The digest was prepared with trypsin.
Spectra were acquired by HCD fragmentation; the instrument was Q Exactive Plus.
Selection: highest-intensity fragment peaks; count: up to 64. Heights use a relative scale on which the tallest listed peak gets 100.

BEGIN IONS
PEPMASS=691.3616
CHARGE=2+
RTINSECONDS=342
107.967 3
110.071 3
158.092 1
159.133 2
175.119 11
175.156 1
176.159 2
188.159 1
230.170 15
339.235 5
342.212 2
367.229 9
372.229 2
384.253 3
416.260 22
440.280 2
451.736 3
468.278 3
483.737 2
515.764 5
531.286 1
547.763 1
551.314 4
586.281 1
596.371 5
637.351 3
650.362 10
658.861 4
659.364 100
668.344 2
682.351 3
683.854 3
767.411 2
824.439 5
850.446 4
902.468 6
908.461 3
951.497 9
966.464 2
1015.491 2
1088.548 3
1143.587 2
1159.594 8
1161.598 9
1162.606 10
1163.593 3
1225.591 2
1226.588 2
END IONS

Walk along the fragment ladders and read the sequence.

For precursor m/z 691.3616 and charge 2+: neutral mass 1380.709 Da.

Starting from water plus a proton (19.018), the y series reads from the C-terminus:
y1 175.119: +156.101 = R
y3 416.260: +241.141 = a gap that may be L/I + Q (this step gives no order)
y4 531.286: +115.026 = D
y5 668.344: +137.058 = H
y6 767.411: +99.067 = V
y8 1015.491: +248.080 = a gap that may be M(+15.99) + T (this step gives no order)
MH+ minus the last y ion: 366.22 = H with the terminal +229.16

b ions, from the N-terminus, starting at a proton (1.007):
b1 367.229: +366.222 = H with the terminal +229.16
b2 468.278: +101.049 = T
b ion 966.464: +498.186 = a stretch of undetermined residues
MH+ minus water minus the last b ion: 397.24 = a stretch of undetermined residues

b 468.278 plus y 767.411 differs from the neutral mass plus two protons by 147.03 = M(+15.99)

Together the steps give (+229.16)-HTM(+15.99)VHD[241.141 Da]R, with each open stretch written as its mass.

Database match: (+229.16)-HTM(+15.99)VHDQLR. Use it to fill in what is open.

QL weighs 241.143, for the gap of 241.141.
Total: 1380.714 Da calculated, 1380.709 Da from the precursor.

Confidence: almost certain
Peak annotations: 175.12 y1 | 416.26 y3 | 531.29 y4 | 668.34 y5 | 767.41 y6 | 1015.49 y8 | 367.23 b1 | 468.28 b2 | 966.46 b6 | 483.74 b6²⁺ | 547.76 b7²⁺ | 158.09 y1-NH3 | 850.45 y7-CH4SO | 951.50 y8-CH4SO | 551.31 b3-CH4SO | 902.47 b6-CH4SO | 339.24 a1 | 440.28 a2 | 659.36 p-CH4SO²⁺ | 682.35 p-H2O²⁺ | 110.07 immonium H | 230.17 intact tag